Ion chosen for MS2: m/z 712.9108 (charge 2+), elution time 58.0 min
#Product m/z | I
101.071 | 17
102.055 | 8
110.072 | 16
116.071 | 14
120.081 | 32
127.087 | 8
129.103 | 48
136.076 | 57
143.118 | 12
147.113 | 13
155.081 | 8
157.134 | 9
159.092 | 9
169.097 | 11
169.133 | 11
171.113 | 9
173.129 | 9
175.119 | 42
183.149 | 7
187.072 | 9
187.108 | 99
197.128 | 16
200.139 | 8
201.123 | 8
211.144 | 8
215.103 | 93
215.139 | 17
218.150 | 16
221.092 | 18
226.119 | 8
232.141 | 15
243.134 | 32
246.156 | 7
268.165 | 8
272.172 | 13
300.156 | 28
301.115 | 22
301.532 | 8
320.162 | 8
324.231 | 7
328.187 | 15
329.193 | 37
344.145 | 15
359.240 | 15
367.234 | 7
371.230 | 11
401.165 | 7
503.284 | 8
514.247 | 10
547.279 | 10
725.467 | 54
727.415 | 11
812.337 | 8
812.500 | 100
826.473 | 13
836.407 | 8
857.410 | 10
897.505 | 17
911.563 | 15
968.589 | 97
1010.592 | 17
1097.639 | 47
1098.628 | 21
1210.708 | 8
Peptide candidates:
  DVLEGVSPVAVLAR	99%
PTMs: none; Formula: C63H109N17O20; Explained intensity: 56%; Bonds covered: 9 of 13; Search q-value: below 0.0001; Source protein: Nicotinate-nucleotide--dimethylbenzimidazole phosphoribosyltransferase (cobT, A0ABY6I3Z8); Protein positions: 93-106; Neutral mass: 1423.807 Da
What each peak is: 175.119 [y1]; 246.156 [y2]; 359.240 [y3]; 725.467 [y7]; 812.500 [y8]; 911.563 [y9]; 968.589 [y10]; 1097.639 [y11]; 1210.708 [y12]; 215.103 [b2]; 328.187 [b3]; 514.247 [b5]; 187.108 [a2]; 143.118 [internal-VA-CO]; 169.133 [internal-PV-CO]; 171.113 [internal-VA]; 187.072 [internal-EG]; 197.128 [internal-PV]; 215.139 [internal-LE-CO]; 243.134 [internal-LE]; 268.165 [internal-PVA]; 300.156 [internal-LEG]; 367.234 [internal-PVAV]; 102.055 [immonium E]

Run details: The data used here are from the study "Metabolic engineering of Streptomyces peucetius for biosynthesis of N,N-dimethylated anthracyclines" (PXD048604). The sample derives from Streptomyces peucetius subsp. caesius. Protein digestion was performed with trypsin. Spectra from Q Exactive HF, fragmentation method HCD.